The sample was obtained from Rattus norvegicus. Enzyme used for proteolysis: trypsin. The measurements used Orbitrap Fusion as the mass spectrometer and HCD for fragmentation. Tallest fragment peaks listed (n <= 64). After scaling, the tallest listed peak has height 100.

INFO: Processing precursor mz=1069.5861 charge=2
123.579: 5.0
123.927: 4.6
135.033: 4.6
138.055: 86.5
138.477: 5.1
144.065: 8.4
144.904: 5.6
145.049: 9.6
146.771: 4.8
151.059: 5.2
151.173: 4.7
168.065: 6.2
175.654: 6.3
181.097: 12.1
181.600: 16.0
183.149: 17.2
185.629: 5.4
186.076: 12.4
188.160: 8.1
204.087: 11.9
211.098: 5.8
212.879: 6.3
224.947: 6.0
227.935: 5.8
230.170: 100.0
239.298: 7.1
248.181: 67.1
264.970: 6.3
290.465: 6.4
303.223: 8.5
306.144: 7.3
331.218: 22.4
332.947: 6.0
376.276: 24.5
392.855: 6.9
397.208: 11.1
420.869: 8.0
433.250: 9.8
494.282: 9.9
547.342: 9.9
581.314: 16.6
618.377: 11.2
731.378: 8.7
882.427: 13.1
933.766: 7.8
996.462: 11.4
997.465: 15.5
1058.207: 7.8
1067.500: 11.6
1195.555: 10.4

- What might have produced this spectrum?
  {"(+229.16)-TYSWDNAQVILAGNK(+229.16)": "99%"}

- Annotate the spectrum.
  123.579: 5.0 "?"
123.927: 4.6 "?"
135.033: 4.6 "?"
138.055: 86.5 "?"
138.477: 5.1 "?"
144.065: 8.4 "?"
144.904: 5.6 "?"
145.049: 9.6 "?"
146.771: 4.8 "?"
151.059: 5.2 "?"
151.173: 4.7 "?"
168.065: 6.2 "?"
175.654: 6.3 "?"
181.097: 12.1 "?"
181.600: 16.0 "?"
183.149: 17.2 "?"
185.629: 5.4 "?"
186.076: 12.4 "?"
188.160: 8.1 "?"
204.087: 11.9 "?"
211.098: 5.8 "?"
212.879: 6.3 "?"
224.947: 6.0 "?"
227.935: 5.8 "?"
230.170: 100.0 "intact tag"
239.298: 7.1 "?"
248.181: 67.1 "?"
264.970: 6.3 "?"
290.465: 6.4 "?"
303.223: 8.5 "a1"
306.144: 7.3 "?"
331.218: 22.4 "b1"
332.947: 6.0 "?"
376.276: 24.5 "y1"
392.855: 6.9 "?"
397.208: 11.1 "?"
420.869: 8.0 "?"
433.250: 9.8 "?"
494.282: 9.9 "b2"
547.342: 9.9 "y3"
581.314: 16.6 "b3"
618.377: 11.2 "y4"
731.378: 8.7 "?"
882.427: 13.1 "b5"
933.766: 7.8 "?"
996.462: 11.4 "b6"
997.465: 15.5 "?"
1058.207: 7.8 "?"
1067.500: 11.6 "b7"
1195.555: 10.4 "b8"